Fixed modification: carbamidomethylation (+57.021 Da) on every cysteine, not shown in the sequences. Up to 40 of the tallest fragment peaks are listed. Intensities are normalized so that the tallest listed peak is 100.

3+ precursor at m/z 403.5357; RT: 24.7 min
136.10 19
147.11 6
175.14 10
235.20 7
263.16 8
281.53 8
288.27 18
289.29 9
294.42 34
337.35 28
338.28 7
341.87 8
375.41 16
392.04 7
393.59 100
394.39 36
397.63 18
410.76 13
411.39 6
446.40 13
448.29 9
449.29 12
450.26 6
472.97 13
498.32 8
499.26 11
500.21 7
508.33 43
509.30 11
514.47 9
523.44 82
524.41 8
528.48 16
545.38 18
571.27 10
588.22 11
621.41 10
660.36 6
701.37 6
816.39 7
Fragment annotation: y1 147.11, y2 294.42, y3 393.59, y4 508.33, y5 621.41, y8(2+) 472.97, y9(2+) 523.44, b5 588.22, b6 701.37, b7 816.39, y9-H2O(2+) 514.47, b8-H2O(2+) 449.29, precursor-H2O(3+) 397.63, imm. Y 136.10, y4 isotope 509.30
Best hit: YTHADLDVFK [very strong, 99%]
Molecular formula: C56H81N13O17
Explained intensity: 56%
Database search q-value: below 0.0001
Measured neutral mass: 1207.585 Da

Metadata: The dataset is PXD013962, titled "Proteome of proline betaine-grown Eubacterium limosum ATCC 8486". The specimen is from Eubacterium limosum. Conditions of this sample: strain: ATCC 8486; material: cells; medium: defined medium with 50 mM proline betaine; treatment: growth substrate proline betaine. Protein digestion was performed with trypsin. Instrument for these spectra: Orbitrap Fusion. Fragment m/z values are accurate only to about 0.5.